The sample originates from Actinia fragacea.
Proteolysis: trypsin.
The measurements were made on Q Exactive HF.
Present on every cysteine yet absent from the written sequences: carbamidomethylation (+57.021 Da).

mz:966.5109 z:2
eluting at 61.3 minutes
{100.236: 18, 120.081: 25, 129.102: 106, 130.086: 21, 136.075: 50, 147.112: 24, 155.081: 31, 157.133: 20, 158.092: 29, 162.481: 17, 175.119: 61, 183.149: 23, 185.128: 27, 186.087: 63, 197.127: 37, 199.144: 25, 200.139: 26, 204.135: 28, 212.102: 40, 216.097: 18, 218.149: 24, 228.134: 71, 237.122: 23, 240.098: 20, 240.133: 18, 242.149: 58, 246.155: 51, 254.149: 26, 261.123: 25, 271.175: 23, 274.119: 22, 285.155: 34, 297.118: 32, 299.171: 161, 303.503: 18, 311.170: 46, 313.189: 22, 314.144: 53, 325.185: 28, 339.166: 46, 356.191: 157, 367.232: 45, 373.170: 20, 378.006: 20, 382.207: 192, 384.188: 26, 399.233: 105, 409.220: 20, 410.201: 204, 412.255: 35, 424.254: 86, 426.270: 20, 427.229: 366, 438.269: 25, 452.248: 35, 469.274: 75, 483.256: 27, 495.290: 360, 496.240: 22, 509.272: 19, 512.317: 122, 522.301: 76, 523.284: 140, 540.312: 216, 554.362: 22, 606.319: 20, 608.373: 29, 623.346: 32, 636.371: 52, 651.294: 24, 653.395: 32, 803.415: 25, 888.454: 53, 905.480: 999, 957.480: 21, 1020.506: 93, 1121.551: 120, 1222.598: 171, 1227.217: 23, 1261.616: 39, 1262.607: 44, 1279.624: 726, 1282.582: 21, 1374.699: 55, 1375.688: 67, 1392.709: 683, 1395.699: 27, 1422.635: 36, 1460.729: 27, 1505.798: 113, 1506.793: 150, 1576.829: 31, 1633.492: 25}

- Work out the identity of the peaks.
  175.12	y1
246.16	y2
522.30	y4
623.35	y5
905.48	y8
1020.51	y9
1121.55	y10
1222.60	y11
1279.62	y12
1392.71	y13
1505.80	y14
1576.83	y15
242.15	b3
356.19	b4
427.23	b5
540.31	b6
653.40	b7
158.09	y1-17
606.32	y5-17
888.45	y8-17
1261.62	y12-18
1262.61	y12-17
1374.70	y13-18
1375.69	y13-17
339.17	b4-17
409.22	b5-18
410.20	b5-17
523.28	b6-17
636.37	b7-17
399.23	a5
512.32	a6
157.13	internal-AI-28
185.13	internal-AI
186.09	internal-NA
200.14	internal-LN-28
212.10	internal-PN
228.13	internal-LN
285.16	internal-GLN
299.17	internal-LNA
384.19	internal-PNAT
412.26	internal-LNAI
136.08	imm Y
1506.79	y14 13C

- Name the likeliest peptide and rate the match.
  AGLNAIIGTTDPNATYIAR
ID confidence: confident, 99%

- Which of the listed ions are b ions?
  b3, b4, b5, b6 and b7.